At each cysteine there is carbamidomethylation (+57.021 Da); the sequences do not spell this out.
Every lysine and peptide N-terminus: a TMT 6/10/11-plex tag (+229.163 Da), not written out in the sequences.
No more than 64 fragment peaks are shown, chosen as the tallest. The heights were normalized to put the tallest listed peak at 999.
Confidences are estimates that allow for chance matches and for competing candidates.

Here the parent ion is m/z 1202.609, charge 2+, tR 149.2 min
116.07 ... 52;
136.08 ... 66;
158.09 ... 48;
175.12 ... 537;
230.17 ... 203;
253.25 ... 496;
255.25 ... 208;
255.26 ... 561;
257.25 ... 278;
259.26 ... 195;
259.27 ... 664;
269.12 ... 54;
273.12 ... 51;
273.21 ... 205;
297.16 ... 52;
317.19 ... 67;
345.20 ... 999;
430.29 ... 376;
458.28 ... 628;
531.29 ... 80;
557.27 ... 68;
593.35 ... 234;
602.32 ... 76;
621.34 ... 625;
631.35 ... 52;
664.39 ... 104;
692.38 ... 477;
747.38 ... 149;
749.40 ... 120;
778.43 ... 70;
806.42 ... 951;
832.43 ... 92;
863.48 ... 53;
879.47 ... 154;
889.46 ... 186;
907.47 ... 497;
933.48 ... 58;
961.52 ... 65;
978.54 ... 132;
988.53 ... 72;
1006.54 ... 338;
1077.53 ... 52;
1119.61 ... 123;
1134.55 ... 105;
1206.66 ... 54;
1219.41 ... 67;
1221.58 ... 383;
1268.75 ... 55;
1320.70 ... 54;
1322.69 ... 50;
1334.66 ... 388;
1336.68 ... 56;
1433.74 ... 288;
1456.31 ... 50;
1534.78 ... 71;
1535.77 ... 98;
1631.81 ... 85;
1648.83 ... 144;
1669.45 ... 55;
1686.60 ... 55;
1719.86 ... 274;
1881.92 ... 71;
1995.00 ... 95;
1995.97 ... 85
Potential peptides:
1) DLYANTVLSGGSTM[Oxidation]FAGIADR 99%
Mods: oxidation on M14 | Molecular formula: C101[13C]4H167N26[15N]O35S | Calculated mass: 2403.1943 Da | Order taken from the database: S12-M14, G17-D20
Explained peaks: b1 = 345.20, b5 = 806.42, b2 = 458.28, b3 = 621.34, y1 = 175.12, b6 = 907.47, b4 = 692.38, y13-64 = 1221.58, a2 = 430.29, b7 = 1006.54, y15-64 = 1433.74, y18-64 = 1719.86, a3 = 593.35, cleaved tag = 230.17, b6-18 = 889.46, a6 = 879.47, y17-64 = 1648.83, a7 = 978.54, b8 = 1119.61, y7 = 749.40, y12-64 = 1134.55, a4 = 664.39, y8-64 = 832.43, y5 = 531.29, y6 = 602.32, b7-18 = 988.53, y16-64 = 1534.78, a5 = 778.43, immonium Y = 136.08, y9-64 = 933.48, b11 = 1320.70, b9 = 1206.66, y11-64 = 1077.53, y2-17 = 273.12, y1-17 = 158.09

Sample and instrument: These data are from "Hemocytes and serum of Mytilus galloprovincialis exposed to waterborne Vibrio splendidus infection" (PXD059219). The sample material stems from Mytilus galloprovincialis. Sample conditions: run type: fraction series; material: hemocytes; tmt mix: 5 control and 5 Vibrio splendidus infected pools; fraction: high pH fraction 6. The digestion used trypsin. Acquisition instrument: LTQ Orbitrap Elite.